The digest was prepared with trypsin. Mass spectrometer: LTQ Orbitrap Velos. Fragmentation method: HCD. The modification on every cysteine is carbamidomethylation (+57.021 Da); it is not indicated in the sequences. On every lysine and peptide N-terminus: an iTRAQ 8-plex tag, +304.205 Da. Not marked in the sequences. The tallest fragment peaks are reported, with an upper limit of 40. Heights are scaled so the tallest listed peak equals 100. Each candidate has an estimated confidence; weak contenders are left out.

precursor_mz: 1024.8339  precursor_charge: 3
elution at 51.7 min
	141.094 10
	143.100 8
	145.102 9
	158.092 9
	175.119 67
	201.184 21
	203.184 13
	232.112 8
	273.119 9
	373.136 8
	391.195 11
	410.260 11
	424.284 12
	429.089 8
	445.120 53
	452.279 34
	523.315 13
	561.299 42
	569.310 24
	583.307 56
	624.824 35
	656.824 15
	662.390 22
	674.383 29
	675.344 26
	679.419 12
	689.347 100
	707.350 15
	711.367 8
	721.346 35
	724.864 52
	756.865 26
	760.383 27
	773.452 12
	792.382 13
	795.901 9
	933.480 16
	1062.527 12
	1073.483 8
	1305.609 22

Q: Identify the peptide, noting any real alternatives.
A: FARPCTQM(+15.99)EAAAIGGEECVLGLTDR
How sure: 99%

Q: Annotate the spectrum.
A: 158.09 is y1-NH3, 175.12 is y1, 273.12 is y2-NH3, 373.14 is internal-GGEE, 391.20 is y3, 424.28 is a1, 452.28 is b1, 523.32 is b2, 561.30 is y5, 583.31 is b7^2, 656.82 is b8^2, 662.39 is b3-NH3, 674.38 is y6, 679.42 is b3, 721.35 is b9^2, 756.87 is b10^2, 773.45 is y7, 792.38 is b11^2, 933.48 is y8, 1062.53 is y9, 1305.61 is y12

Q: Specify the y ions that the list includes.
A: y1, y3, y5, y6, y7, y8, y9 and y12.

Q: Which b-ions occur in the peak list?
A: b1, b2, b3, b7, b8, b9, b10 and b11.

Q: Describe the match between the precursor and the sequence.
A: Compared with the calculated m/z (1024.8333), the error amounts to +0.6 ppm.